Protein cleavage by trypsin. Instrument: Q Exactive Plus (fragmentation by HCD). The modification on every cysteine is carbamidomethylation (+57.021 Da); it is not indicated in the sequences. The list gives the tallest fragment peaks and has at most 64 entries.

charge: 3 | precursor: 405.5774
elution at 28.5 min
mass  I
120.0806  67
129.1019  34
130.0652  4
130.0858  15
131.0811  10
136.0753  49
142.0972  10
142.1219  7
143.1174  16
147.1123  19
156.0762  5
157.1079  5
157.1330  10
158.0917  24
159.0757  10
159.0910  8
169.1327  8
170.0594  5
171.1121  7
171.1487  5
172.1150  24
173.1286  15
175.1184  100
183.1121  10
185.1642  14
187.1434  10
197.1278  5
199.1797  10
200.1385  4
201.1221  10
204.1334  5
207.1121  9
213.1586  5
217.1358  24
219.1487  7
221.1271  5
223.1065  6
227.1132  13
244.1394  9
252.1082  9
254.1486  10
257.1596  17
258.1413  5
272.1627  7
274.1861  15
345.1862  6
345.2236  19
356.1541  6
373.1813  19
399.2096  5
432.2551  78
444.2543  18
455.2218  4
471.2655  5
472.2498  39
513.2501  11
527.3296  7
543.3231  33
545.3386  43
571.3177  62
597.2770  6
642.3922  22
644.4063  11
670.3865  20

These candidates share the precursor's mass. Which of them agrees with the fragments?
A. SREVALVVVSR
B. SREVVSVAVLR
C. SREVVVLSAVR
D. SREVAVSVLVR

C
Matched b and y ions per candidate: 4 for A, 6 for B, 11 for C and 6 for D.

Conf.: almost certain
Matched peaks: 131.0811 = int SA-CO | 143.1174 = int AV-CO | 157.1079 = y1-H2O+ | 158.0917 = y1-NH3+ | 159.0757 = int SA | 171.1121 = int AV | 173.1286 = int LS-CO | 175.1184 = y1+ | 183.1121 = int LS-H2O | 185.1642 = int VL-CO | 201.1221 = int LS | 213.1586 = int VL | 227.1132 = b2-NH3+ | 244.1394 = b2+ | 257.1596 = y2-NH3+ | 274.1861 = y2+ | 345.1862 = a3+ | 345.2236 = y3+ | 356.1541 = b3-NH3+ | 373.1813 = b3+ | 432.2551 = y4+ | 444.2543 = a4+ | 455.2218 = b4-NH3+ | 472.2498 = b4+ | 527.3296 = y5-H2O+ | 543.3231 = a5+ | 545.3386 = y5+ | 571.3177 = b5+ | 642.3922 = a6+ | 644.4063 = y6+ | 670.3865 = b6+